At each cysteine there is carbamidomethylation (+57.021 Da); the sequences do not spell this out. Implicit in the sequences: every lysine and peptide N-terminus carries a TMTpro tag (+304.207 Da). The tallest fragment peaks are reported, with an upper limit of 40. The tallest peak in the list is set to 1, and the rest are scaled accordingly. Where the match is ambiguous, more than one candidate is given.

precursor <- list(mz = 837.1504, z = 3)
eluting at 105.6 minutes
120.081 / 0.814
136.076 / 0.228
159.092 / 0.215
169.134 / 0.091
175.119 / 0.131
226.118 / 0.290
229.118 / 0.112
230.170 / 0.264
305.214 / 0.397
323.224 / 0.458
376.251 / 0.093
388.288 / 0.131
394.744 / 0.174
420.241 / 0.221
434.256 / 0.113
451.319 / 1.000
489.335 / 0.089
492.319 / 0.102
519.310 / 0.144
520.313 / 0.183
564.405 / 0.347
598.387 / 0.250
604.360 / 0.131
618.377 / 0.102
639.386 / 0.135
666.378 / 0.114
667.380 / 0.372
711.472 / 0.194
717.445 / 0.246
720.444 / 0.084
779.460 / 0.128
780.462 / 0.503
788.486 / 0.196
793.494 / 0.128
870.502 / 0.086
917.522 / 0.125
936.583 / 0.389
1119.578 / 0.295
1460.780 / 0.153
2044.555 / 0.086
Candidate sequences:
1. ELGLAESDIIDIPQLFK - very strong, 99%
Matched intensity: 52% | Bond coverage: 12 of 16 | Protein's organism: Homo sapiens
Fragment annotation: 120.081 [imm. F], 226.118 [int. PQ], 229.118 [int. DI], 305.214 [cleaved tag], 434.256 [b1], 451.319 [y1], 598.387 [y2], 604.360 [b3], 639.386 [y8 2+], 711.472 [y3], 717.445 [b4], 788.486 [b5], 917.522 [b6], 936.583 [y5], 1119.578 [b8], 1460.780 [b11]

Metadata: The sample under study is from Homo sapiens. The protease used was trypsin. The instrument in this experiment was Orbitrap Exploris 480; ions were fragmented by HCD.